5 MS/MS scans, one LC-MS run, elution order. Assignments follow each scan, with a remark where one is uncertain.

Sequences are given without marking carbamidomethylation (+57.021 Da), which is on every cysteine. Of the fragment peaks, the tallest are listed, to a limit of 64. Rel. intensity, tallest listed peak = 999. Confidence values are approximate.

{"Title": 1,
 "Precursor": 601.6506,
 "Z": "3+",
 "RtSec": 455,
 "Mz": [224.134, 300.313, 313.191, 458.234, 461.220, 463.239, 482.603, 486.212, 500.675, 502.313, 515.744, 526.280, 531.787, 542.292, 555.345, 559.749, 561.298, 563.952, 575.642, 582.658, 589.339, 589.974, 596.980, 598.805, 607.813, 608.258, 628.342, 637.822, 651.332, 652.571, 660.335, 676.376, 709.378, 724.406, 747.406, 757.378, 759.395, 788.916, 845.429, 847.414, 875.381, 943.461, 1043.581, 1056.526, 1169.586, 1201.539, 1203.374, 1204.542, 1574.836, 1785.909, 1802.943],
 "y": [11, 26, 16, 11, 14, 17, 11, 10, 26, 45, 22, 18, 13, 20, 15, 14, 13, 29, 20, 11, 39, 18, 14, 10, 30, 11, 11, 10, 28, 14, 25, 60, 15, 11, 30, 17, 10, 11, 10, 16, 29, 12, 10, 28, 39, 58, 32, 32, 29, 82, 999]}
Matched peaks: 502.31 = y4, 589.34 = y5, 676.38 = y6, 747.41 = y7, 482.60 = y13(3+), 1574.84 = y14, 845.43 = y15(2+), 1056.53 = b9, 607.81 = b11(2+), 651.33 = b12(2+), 598.81 = b11-H2O(2+), 1802.94 = precursor
Rank 1: LDELRDEGKASSAKQR [90%]
PTMs: none
Calculated monoisotopic mass: 1801.9282 Da
Mass error: +1.0 ppm
Matched intensity: 63%
Source protein: Albumin (ALB, P02768)

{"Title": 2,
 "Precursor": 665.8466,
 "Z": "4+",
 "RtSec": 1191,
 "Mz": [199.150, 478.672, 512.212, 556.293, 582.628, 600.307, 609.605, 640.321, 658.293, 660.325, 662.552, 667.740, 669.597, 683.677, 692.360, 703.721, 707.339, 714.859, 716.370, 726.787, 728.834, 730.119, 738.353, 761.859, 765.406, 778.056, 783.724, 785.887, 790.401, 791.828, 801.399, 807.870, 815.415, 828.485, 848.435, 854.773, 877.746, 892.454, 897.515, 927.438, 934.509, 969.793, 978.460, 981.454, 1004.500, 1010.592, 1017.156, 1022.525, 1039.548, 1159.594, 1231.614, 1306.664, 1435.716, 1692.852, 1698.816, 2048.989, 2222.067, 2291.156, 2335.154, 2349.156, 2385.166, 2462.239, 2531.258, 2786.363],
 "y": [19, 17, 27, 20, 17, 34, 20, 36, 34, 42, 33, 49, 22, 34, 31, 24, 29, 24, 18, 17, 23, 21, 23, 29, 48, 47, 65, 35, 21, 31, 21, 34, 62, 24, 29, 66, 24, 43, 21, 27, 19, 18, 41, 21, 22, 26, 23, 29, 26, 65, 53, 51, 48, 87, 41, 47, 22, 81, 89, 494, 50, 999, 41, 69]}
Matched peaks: 1022.53 = y8, 1159.59 = y9, 1306.66 = y10, 1435.72 = y11, 1692.85 = y13, 683.68 = y16(3+), 2349.16 = y19, 783.72 = y19(3+), 2462.24 = y20, 1231.61 = y20(2+), 1004.50 = y8-H2O
Rank 1: VVLGDQDLKKEEFHEQSFRVEK [90%]
PTMs: none
Calculated monoisotopic mass: 2659.3606 Da
Mass error: -1.2 ppm
Matched intensity: 53%
Source protein: Factor VII-activating protease (HABP2, Q14520)

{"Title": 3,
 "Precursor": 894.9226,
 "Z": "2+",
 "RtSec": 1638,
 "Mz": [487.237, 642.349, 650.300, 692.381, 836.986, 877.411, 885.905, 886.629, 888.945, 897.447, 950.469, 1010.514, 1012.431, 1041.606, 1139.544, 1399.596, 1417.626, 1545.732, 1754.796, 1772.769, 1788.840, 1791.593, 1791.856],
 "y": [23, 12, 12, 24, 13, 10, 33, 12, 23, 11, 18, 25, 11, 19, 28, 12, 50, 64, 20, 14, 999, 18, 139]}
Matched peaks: 692.38 = y6, 1010.51 = y9, 1139.54 = y10, 1417.63 = y12, 1545.73 = y13, 487.24 = b4, 650.30 = b5, 885.91 = precursor-H2O(2+), 1788.84 = precursor
Rank 1: GWKDYENGFGNFVQK [90%]
PTMs: none
Calculated monoisotopic mass: 1787.8267 Da
Mass error: +2.2 ppm
Matched intensity: 79%
Source protein: Fibrinogen-like protein 1 (FGL1, Q08830)

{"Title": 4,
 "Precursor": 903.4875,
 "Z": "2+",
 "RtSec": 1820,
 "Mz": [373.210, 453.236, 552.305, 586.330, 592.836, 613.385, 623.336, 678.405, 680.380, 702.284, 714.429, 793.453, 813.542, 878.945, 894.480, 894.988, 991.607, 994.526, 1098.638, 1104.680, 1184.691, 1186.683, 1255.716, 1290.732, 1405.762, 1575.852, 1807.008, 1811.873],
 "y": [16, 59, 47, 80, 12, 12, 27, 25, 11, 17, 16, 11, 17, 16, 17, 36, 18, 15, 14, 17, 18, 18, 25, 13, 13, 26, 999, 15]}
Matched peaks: 680.38 = y5, 793.45 = y6, 991.61 = y8, 1104.68 = y9, 1290.73 = y11, 1405.76 = y12, 1575.85 = y14, 702.28 = b7, 894.48 = precursor-H2O(2+), 894.99 = precursor-NH3(2+)
Rank 1: ETAVDGELVVLYDVKR [90%]
PTMs: none
Calculated monoisotopic mass: 1804.9571 Da
Mass error: +1.9 ppm
Matched intensity: 11%
Source protein: Inter-alpha-trypsin inhibitor heavy chain H2 (ITIH2, P19823)

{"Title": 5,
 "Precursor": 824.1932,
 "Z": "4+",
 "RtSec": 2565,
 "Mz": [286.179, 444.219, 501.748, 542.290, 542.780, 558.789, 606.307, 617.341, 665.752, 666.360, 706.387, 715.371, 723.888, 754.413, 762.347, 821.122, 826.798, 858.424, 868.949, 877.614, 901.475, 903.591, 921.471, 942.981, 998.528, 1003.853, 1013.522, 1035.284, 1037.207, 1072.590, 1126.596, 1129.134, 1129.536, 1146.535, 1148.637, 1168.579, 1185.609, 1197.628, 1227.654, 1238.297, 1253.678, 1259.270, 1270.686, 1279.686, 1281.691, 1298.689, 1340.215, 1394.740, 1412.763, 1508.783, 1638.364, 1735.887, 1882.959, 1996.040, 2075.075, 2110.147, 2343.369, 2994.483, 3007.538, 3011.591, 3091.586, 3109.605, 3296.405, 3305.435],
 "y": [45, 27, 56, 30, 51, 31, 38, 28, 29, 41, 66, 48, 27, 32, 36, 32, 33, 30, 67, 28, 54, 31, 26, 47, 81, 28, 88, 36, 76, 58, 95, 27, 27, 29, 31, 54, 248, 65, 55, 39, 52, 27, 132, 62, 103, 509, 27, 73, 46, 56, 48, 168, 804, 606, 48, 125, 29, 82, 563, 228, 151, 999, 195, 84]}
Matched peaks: 1735.89 = y15, 1882.96 = y16, 1996.04 = y17, 998.53 = y17(2+), 3109.61 = y28, 1037.21 = y28(3+), 286.18 = b3, 617.34 = b6, 1185.61 = b12, 1298.69 = b13, 706.39 = b14(2+), 3091.59 = y28-H2O, 1168.58 = b12-NH3, 1394.74 = b14-NH3, 1508.78 = b28-H2O(2+), 1270.69 = a13
Rank 1: AITPPHPASQANIIFDITEGNLRDSFDIIK [60%]

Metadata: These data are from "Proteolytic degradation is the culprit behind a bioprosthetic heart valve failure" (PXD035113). The sample comes from Homo sapiens. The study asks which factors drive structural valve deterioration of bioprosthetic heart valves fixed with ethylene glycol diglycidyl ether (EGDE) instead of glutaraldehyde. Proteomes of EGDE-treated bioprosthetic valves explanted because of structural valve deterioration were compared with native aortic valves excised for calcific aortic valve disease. Proteolysis: trypsin. The peptides were measured on maXis.